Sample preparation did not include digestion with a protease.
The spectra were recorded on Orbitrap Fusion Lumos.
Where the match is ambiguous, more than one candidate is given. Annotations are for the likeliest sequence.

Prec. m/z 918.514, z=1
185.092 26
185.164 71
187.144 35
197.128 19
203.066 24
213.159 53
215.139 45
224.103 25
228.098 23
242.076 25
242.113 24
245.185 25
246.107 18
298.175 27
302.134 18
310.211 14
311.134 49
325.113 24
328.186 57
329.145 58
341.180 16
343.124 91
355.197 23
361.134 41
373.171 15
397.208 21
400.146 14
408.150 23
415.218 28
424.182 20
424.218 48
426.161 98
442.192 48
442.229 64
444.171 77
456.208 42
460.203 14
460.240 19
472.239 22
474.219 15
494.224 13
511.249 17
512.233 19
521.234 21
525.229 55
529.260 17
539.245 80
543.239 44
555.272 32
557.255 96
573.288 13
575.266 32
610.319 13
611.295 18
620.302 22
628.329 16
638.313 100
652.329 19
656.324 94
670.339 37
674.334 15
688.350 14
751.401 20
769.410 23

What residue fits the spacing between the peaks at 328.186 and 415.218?
Measured gap 87.032 versus residue mass 87.032: a match to serine (S).

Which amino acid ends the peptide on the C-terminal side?
L/I, leucine or isoleucine.

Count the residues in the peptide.
9 residues long.

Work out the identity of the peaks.
- b7-H2O, 656.32
- a2, 185.16
- b3, 328.19
- b2, 213.16
- DSGT internal, 361.13
- b6-H2O, 555.27
- b4, 415.22
- y2, 245.19
- b8-H2O, 769.41
- SGT-H2O internal, 228.10
- b5, 472.24
- b4-H2O, 397.21
- VDS internal, 302.13
- SGT internal, 246.11
- b7, 674.33
- y7-H2O, 688.35
- b6, 573.29

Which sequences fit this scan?
  IVDSGTTLL, high, 99%